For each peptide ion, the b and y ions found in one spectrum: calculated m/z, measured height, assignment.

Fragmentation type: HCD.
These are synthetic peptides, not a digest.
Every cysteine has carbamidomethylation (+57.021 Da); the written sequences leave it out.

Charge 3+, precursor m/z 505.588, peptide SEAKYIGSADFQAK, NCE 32
147.11 58 y1
217.08 62 b2
218.15 27 y2
247.14 8 y4^2
288.12 8 b3
340.17 7 y6^2
346.21 15 y3
416.21 14 b4
493.28 56 y4
550.27 7 y10^2
579.28 40 b5
608.30 100 y5
614.32 15 y11^2
649.84 23 y12^2
679.34 55 y6
692.36 16 b6
749.38 25 b7
766.37 33 y7
823.39 64 y8
836.41 16 b8
936.48 10 y9
1099.54 21 y10

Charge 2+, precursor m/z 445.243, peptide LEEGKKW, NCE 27
205.10 13 y1
243.13 79 b2
324.18 7 y5^2
333.19 21 y2
388.70 22 y6^2
461.29 5 y3
518.31 30 y4
557.29 3 b5
647.35 100 y5
685.39 11 b6
776.39 71 y6

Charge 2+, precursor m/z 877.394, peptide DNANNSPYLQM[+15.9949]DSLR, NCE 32
175.12 21 y1
230.08 86 b2
301.11 37 b3
375.24 41 y3
415.16 17 b4
490.26 21 y4
569.78 34 y9^2
637.30 23 y5
765.36 43 y6
878.44 38 y7
1041.50 22 y8
1138.56 100 y9